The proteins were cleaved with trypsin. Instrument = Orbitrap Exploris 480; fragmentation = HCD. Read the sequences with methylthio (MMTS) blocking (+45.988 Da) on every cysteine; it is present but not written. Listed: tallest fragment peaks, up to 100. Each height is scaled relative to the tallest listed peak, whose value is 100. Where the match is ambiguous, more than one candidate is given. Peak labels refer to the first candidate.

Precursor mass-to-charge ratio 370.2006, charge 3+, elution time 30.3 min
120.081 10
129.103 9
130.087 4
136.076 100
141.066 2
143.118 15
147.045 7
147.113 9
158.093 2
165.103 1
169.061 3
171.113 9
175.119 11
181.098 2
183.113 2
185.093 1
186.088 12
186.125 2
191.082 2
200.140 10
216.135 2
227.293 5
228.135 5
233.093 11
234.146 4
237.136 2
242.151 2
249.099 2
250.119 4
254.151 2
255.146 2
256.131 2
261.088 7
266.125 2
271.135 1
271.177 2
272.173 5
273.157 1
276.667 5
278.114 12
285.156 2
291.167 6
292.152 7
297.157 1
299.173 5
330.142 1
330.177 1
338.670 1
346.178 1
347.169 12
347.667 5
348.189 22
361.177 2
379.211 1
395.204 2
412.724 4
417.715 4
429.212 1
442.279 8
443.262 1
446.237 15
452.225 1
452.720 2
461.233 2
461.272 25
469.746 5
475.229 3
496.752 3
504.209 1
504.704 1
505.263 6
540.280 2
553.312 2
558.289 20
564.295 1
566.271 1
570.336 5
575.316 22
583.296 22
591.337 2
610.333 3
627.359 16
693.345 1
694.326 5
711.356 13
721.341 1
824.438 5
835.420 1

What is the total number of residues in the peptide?
The peptide is 10 residues long.

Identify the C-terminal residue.
Arginine, i.e. R.

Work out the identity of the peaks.
175.119 -> y1+ +R, 347.169 -> y3+ +GD, 446.237 -> y4+ +V, 583.296 -> y5+ +H, 292.152 -> y5++, 711.356 -> y6+ +Q, 824.438 -> y7+ +L, 412.724 -> y7++, 469.746 -> y8++ +N, 505.263 -> y9++ +A, 171.113 -> b2+ +VA, 285.156 -> b3+ +N, 158.093 -> y1-NH3+, 330.142 -> y3-NH3+, 429.212 -> y4-NH3+, 566.271 -> y5-NH3+, 693.345 -> y6-H2O+, 694.326 -> y6-NH3+, 347.667 -> y6-NH3++, 461.233 -> y8-NH3++, 496.752 -> y9-NH3++, 143.118 -> a2+, 299.173 -> internal ANL, 379.211 -> internal LQH

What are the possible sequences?
VANLQHVGDR
Reliability: near certain

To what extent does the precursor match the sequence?
Referenced to the computed m/z of 370.2001, the error is +1.3 ppm.